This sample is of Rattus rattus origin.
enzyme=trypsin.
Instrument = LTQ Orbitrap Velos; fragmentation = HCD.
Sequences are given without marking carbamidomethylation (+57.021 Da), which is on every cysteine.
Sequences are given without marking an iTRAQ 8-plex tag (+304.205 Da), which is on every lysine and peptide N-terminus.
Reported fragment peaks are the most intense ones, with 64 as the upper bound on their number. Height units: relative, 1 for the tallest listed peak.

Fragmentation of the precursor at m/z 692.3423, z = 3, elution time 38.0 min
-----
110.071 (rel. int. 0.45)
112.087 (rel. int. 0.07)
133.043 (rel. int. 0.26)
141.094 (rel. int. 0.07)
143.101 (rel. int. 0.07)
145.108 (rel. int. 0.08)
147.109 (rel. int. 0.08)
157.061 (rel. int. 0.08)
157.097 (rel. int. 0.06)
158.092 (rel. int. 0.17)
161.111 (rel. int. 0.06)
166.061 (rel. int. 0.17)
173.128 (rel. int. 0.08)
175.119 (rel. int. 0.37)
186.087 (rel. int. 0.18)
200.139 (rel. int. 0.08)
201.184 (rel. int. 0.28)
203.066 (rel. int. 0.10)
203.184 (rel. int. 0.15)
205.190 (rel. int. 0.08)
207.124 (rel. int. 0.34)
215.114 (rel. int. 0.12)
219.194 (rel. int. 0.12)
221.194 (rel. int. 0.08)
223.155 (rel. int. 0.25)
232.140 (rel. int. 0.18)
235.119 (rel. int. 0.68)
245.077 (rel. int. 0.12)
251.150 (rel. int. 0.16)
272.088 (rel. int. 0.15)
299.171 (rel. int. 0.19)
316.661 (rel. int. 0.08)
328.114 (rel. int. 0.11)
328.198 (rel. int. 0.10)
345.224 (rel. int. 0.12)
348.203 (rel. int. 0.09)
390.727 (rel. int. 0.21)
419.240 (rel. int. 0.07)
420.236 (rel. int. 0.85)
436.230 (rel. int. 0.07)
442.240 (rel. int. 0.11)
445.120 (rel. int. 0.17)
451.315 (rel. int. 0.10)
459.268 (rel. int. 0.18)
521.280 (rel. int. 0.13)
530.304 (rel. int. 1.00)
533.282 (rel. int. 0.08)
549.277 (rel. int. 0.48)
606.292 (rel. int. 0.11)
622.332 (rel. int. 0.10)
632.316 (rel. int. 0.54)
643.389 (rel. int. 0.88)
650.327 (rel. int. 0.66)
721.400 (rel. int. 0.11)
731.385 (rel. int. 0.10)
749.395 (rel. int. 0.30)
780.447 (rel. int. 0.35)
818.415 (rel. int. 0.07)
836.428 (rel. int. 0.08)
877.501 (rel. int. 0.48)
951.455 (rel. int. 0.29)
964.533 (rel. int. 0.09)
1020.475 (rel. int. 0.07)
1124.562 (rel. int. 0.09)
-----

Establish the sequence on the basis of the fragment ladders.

A precursor at m/z 692.3423 with charge 3+ means a neutral mass of 2074.005 Da.

The y-ion series, read from the C-terminus, with a start of 19.018 (water plus a proton):
y1 175.119: +156.101 = R
y2 232.140: +57.021 = G
y3 345.224: +113.084 = L/I
y4 459.268: +114.044 = N
y5 530.304: +71.036 = A
y6 643.389: +113.085 = L/I
y7 780.447: +137.058 = H
y8 877.501: +97.054 = P
y9 964.533: +87.032 = S
y10 1124.562: +160.029 = C(+57.02)
Taking the last y ion from MH+ leaves 950.45 = a gap, not read here

b ions: N-terminus first, starting mass one proton (1.007):
b1 420.236: +419.229 = D with the terminal +304.21
b2 549.277: +129.041 = E
b3 650.327: +101.050 = T
b4 749.395: +99.068 = V
b5 836.428: +87.033 = S
b6 951.455: +115.027 = D

Result: DETVSDCSPHIANIGR, 2074.006 Da (calculated). Note that the steps do not separate L from I.

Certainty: very strong, 99%
Fragment ions: 175.119 (y1), 232.140 (y2), 345.224 (y3), 459.268 (y4), 530.304 (y5), 643.389 (y6), 780.447 (y7), 390.727 (y7++), 877.501 (y8), 964.533 (y9), 1124.562 (y10), 420.236 (b1), 549.277 (b2), 650.327 (b3), 749.395 (b4), 836.428 (b5), 951.455 (b6), 158.092 (y1-NH3), 215.114 (y2-NH3), 328.198 (y3-NH3), 442.240 (y4-NH3), 632.316 (b3-H2O), 731.385 (b4-H2O), 818.415 (b5-H2O), 622.332 (a3), 721.400 (a4), 186.087 (int. AN), 203.066 (int. SD), 207.124 (int. PH-CO), 223.155 (int. HI-CO), 235.119 (int. PH), 251.150 (int. HI), 299.171 (int. IAN), 348.203 (int. PHI), 419.240 (int. PHIA), 436.230 (int. HIAN), 533.282 (int. PHIAN), 110.071 (immonium H), 112.087 (immonium R-NH3), 133.043 (immonium C(cam))